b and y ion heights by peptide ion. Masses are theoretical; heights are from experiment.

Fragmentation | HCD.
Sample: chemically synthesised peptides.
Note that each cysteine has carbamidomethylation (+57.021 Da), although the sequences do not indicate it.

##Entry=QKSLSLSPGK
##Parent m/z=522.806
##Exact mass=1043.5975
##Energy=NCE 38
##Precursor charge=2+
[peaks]
	147.113=17 y1
	204.134=21 y2
	257.161=2 b2
	301.187=100 y3
	344.193=2 b3
	388.219=28 y4
	458.777=3 y9 2+
	501.303=5 y5
	588.335=18 y6
	701.419=6 y7
	788.451=21 y8
$$$$

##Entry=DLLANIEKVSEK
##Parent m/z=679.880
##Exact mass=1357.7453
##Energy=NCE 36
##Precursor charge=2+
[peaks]
	147.113=13 y1
	229.118=100 b2
	276.155=4 y2
	342.202=35 b3
	363.187=25 y3
	413.239=8 b4
	416.742=2 y7 2+
	462.256=20 y4
	473.764=8 y8 2+
	509.282=14 y9 2+
	527.282=6 b5
	565.824=12 y10 2+
	590.351=21 y5
	622.366=2 y11 2+
	640.366=4 b6
	719.393=29 y6
	832.477=17 y7
	946.520=32 y8
	996.572=2 b9
	1017.557=44 y9
	1130.642=11 y10
$$$$

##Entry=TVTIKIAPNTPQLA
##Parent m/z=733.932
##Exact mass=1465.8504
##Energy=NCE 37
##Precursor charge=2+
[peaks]
	201.123=100 b2
	203.139=26 y2
	302.171=80 b3
	415.255=21 b4
	428.250=68 y4
	656.434=39 b6
	727.471=60 b7
	740.394=16 y7
	1039.615=21 b10
$$$$

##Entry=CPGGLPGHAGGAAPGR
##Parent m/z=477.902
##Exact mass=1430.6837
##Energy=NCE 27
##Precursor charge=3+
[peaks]
	175.119=7 y1
	258.091=7 b2
	315.112=11 b3
	329.193=9 y3
	372.134=1 b4
	388.679=35 b8 2+
	397.207=19 y9 2+
	400.230=7 y4
	424.198=17 b9 2+
	425.718=3 y10 2+
	452.708=2 b10 2+
	471.267=2 y5
	474.244=100 y11 2+
	481.219=3 b11 2+
	485.218=7 b5
	516.738=3 b12 2+
	528.289=10 y6
	530.786=7 y12 2+
	559.297=12 y13 2+
	585.310=57 y7
	587.807=71 y14 2+
	636.334=26 y15 2+
	639.292=14 b7
	656.347=46 y8
	947.481=5 y11
$$$$

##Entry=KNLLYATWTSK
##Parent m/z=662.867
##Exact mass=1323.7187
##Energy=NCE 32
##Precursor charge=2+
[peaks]
	147.113=25 y1
	234.145=55 y2
	243.145=26 b2
	335.193=49 y3
	356.229=32 b3
	469.313=23 b4
	521.272=34 y4
	622.320=40 y5
	632.377=11 b5
	693.357=55 y6
	703.414=8 b6
	804.461=9 b7
	856.420=100 y7
	969.504=57 y8
	990.541=5 b8
	1082.588=43 y9
	1091.588=3 b9
	1178.620=6 b10
	1196.631=48 y10
$$$$

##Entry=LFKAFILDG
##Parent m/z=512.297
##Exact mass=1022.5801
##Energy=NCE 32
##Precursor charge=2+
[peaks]
	191.066=100 y2
	261.160=18 b2
	304.150=16 y3
	389.255=11 b3
	460.292=75 b4
	607.360=61 b5
	720.444=97 b6
	763.435=38 y7
	833.528=18 b7
	910.503=17 y8
$$$$

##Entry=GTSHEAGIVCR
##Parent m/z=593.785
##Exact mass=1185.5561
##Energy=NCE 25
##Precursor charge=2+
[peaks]
	175.119=13 y1
	335.150=12 y2
	383.167=33 b4
	434.218=21 y3
	471.235=83 y8 2+
	512.210=56 b5
	514.751=73 y9 2+
	547.302=7 y4
	565.275=12 y10 2+
	583.247=36 b6
	604.324=54 y5
	675.361=100 y6
	753.353=15 b8
	804.403=77 y7
	852.421=10 b9
	941.462=9 y8
	1012.452=6 b10
	1028.494=7 y9
$$$$

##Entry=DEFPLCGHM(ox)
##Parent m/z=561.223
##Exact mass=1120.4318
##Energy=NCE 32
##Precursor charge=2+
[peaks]
	166.053=16 y1
	245.077=97 b2
	303.112=14 y2
	360.134=14 y3
	365.654=60 y6 2+
	392.145=4 b3
	439.188=16 y7 2+
	489.198=2 b4
	520.164=33 y4
	633.248=26 y5
	730.301=100 y6
	877.370=11 y7
$$$$

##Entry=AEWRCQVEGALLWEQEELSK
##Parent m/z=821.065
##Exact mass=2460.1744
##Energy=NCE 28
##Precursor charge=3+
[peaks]
	147.113=4 y1
	201.087=3 b2
	234.145=15 y2
	347.229=7 y3
	416.182=3 b6 2+
	465.716=3 b7 2+
	476.271=7 y4
	524.751=14 y8 2+
	530.237=8 b8 2+
	558.748=19 b9 2+
	581.293=8 y9 2+
	594.267=61 b10 2+
	605.314=8 y5
	650.809=21 b11 2+
	707.351=8 b12 2+
	733.373=21 y6
	800.390=7 b13 2+
	831.357=7 b6
	862.415=47 y7
	864.912=3 b14 2+
	930.425=12 b7
	1048.495=100 y8
	1116.489=7 b9
	1161.579=33 y9
	1187.526=31 b10
	1274.663=10 y10
	1300.610=21 b11
	1413.694=11 b12
$$$$

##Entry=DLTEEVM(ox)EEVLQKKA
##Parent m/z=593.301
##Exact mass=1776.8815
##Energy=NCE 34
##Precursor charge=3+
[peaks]
	218.150=62 y2
	229.118=100 b2
	330.166=25 b3
	346.245=56 y3
	459.209=19 b4
	474.303=31 y4
	546.292=31 y9 2+
	587.388=44 y5
	595.826=38 y10 2+
	660.347=44 y11 2+
	686.456=31 y6
	724.869=38 y12 2+
	775.393=94 y13 2+
	815.499=25 y7
	944.541=31 y8
	1091.577=25 y9
	1190.645=6 y10
$$$$

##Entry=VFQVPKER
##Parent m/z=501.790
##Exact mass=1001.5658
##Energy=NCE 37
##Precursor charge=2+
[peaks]
	175.119=46 y1
	247.144=12 b2
	265.158=7 y4 2+
	304.162=3 y2
	314.692=1 y5 2+
	375.203=16 b3
	378.722=1 y6 2+
	432.257=3 y3
	452.256=7 y7 2+
	529.309=100 y4
	628.378=39 y5
	699.419=6 b6
	756.436=51 y6
	903.505=11 y7
$$$$